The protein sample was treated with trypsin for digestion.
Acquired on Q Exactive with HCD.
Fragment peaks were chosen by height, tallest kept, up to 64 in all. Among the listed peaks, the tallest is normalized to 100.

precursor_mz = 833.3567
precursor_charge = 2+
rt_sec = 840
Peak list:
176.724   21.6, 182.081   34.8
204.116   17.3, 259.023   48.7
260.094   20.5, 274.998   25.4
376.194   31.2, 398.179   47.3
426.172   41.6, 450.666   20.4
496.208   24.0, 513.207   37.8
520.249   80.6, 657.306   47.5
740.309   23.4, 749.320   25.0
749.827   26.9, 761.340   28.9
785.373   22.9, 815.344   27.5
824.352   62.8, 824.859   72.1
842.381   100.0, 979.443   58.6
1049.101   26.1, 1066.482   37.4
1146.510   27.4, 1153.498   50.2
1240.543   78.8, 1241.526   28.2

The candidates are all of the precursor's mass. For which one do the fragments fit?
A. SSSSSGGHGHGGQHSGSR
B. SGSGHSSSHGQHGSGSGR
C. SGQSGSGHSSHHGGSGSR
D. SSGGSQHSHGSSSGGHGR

B
The b and y ions that match come to 2 for A, 12 for B, 3 for C and 1 for D.

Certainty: firm
Matched peaks:
376.19 y4
520.25 y6
657.31 y7
785.37 y8
842.38 y9
979.44 y10
1066.48 y11
1153.50 y12
1240.54 y13
761.34 y16++
426.17 b5
513.21 b6
496.21 b11-H2O++
398.18 a5
824.35 precursor-H2O++
824.86 precursor-NH3++